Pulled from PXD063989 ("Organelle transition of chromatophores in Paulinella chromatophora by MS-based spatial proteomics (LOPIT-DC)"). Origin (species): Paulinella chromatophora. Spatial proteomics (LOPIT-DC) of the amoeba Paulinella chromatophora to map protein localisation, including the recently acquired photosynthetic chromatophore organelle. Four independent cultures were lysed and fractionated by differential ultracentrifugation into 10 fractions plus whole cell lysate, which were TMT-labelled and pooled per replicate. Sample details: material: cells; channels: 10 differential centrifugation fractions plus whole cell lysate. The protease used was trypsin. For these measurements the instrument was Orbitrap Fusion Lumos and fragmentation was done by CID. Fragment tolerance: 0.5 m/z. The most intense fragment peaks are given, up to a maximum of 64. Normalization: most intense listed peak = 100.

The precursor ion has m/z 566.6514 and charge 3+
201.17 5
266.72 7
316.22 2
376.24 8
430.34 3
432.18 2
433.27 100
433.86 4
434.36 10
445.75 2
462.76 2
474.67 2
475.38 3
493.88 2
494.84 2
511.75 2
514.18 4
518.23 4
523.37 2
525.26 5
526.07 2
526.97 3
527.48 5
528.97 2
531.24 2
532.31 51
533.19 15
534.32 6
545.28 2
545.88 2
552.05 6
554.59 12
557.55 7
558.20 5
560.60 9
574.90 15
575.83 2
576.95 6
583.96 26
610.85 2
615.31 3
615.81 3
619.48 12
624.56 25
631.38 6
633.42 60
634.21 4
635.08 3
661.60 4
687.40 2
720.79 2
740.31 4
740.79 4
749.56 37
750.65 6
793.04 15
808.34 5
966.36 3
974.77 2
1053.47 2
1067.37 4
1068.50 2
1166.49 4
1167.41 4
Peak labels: 376.24 [y1] | 433.27 [y2] | 532.31 [y3] | 266.72 [y3²⁺] | 631.38 [y4] | 316.22 [y4²⁺] | 445.75 [y7²⁺] | 749.56 [y13²⁺] | 793.04 [y14²⁺] | 201.17 [b2] | 558.20 [b6] | 808.34 [b8] | 966.36 [b10] | 1067.37 [b11] | 1166.49 [b12] | 583.96 [b12²⁺] | 633.42 [b13²⁺] | 574.90 [b12-H2O²⁺] | 624.56 [b13-H2O²⁺] | 560.60 [precursor-H2O³⁺] | 533.19 [y3 13C] | 1068.50 [b11 13C]
Match: LSGGDQLHTGTVVGK[+229.1629], confident
Theoretical neutral mass: 1696.9311 Da | Explained intensity: 71% | Cleavages seen: 9 of 14 | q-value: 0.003 | Measured neutral mass: 1696.932 Da